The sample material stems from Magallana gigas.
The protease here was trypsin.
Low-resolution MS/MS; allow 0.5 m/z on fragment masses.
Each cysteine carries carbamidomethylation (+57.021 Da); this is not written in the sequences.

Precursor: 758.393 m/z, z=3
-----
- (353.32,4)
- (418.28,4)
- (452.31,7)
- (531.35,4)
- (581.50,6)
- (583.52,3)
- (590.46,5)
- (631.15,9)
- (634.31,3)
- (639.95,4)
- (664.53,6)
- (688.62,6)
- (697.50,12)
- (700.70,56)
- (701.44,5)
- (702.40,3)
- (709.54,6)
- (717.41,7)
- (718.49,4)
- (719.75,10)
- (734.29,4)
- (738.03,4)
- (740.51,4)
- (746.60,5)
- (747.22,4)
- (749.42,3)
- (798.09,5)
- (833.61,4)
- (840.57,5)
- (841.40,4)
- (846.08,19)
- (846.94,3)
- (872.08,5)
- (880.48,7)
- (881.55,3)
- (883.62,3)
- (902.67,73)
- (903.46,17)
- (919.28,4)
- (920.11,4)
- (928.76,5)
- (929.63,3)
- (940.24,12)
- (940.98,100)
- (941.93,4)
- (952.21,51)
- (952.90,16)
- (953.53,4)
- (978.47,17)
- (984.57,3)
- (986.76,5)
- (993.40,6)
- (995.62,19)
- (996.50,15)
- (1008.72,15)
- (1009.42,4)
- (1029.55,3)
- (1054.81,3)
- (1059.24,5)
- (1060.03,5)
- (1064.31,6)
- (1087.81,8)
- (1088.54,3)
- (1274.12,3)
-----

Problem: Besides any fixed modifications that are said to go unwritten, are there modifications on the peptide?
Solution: No modifications to list.

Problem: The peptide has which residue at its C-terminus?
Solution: Lysine (K)

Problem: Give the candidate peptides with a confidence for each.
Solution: VGTLVLCIHDAVDYWLEAAK - 0.99

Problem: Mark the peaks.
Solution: 418.28 y(4) | 531.35 y(5) | 717.41 y(6) | 880.48 y(7) | 995.62 y(8) | 709.54 y(12) 2+ | 846.08 y(14) 2+ | 902.67 y(15) 2+ | 952.21 y(16) 2+ | 1008.72 y(17) 2+ | 1059.24 y(18) 2+ | 1087.81 y(19) 2+ | 590.46 b(11) 2+ | 639.95 b(12) 2+ | 697.50 b(13) 2+ | 872.08 b(15) 2+ | 978.47 y(8)-NH3 | 353.32 b(4)-H2O | 452.31 b(5)-H2O | 631.15 b(12)-H2O 2+ | 719.75 y(19)-H2O 3+ or y(19)-NH3 3+ | 718.49 y(6) 13C | 881.55 y(7) 13C | 996.50 y(8) 13C

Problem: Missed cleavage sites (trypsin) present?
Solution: No site was missed.

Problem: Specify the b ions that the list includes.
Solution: b11, b12, b13 and b15.

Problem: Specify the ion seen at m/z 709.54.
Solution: The ion y(12) 2+ gives the peak at m/z 709.54; it corresponds to the last 12 residues (HDAVDYWLEAAK), charge 2+.